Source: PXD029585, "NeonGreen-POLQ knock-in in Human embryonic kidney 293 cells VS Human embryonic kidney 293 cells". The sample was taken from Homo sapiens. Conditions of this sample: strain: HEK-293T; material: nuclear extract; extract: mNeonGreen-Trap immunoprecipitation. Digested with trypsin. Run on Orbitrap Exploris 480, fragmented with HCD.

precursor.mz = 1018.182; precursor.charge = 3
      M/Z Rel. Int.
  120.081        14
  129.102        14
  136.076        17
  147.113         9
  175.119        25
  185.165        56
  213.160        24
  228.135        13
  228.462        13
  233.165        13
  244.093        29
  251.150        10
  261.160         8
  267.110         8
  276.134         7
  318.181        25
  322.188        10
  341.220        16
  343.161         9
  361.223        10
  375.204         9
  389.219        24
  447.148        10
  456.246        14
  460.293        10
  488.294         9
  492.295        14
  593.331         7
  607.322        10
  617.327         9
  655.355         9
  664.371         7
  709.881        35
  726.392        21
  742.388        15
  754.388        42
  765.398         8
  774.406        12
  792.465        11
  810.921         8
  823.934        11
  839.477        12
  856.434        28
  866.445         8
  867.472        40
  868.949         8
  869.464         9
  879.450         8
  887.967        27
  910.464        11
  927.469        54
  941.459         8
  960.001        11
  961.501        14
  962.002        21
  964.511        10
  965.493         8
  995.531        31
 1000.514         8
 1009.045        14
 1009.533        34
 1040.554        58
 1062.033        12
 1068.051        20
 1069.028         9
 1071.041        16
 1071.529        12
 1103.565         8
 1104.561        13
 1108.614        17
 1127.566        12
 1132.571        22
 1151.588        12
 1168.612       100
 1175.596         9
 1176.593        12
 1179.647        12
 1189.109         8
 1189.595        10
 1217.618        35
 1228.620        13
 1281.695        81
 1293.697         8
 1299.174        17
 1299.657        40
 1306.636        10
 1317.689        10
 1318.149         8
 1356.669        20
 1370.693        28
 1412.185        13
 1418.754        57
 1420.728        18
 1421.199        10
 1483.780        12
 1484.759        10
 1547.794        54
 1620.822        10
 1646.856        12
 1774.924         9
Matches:
1. LVQDYGLESEVAQHLAATYGDKAFEVAK (confident, 99%)
Modifications: none
Calculated mass: 3051.5189 Da
Intensity explained: 27%
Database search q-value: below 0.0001
Source protein: Glycerol-3-phosphate dehydrogenase, mitochondrial (GPD2, P43304)
Position in protein: 483-510
Species: Homo sapiens
Measured neutral mass: 3051.524 Da
Peak assignments:
147.11	y1
593.33	y5
664.37	y6
792.47	y7
964.51	y9
1127.57	y10
1228.62	y11
1299.66	y12
1370.69	y13
1483.78	y14
742.39	y14²⁺
1620.82	y15
810.92	y15²⁺
910.46	y17²⁺
960.00	y18²⁺
1068.05	y20²⁺
1132.57	y21²⁺
1189.11	y22²⁺
1217.62	y23²⁺
1356.67	y25²⁺
213.16	b2
341.22	b3
456.25	b4
129.10	y1-H2O
866.45	y16-NH3²⁺
1412.19	y26-NH3²⁺
185.17	a2
343.16	int. VQD
120.08	imm F
136.08	imm Y
Likely interfering peptide: LFGAVEHLQLANSYGLFR [z=2] - y1 175.12, b2 261.16, b3 318.18, y2 322.19, b4 389.22, y4 492.30, b6 617.33, y5 655.36, b7 754.39, y7 856.43, b8 867.47, y8 927.47, b9 995.53, y9 1040.55, b10 1108.61, y10 1168.61, b11 1179.65, y11 1281.70, b12 1293.70, y12 1418.75, y13 1547.79, y16 1774.92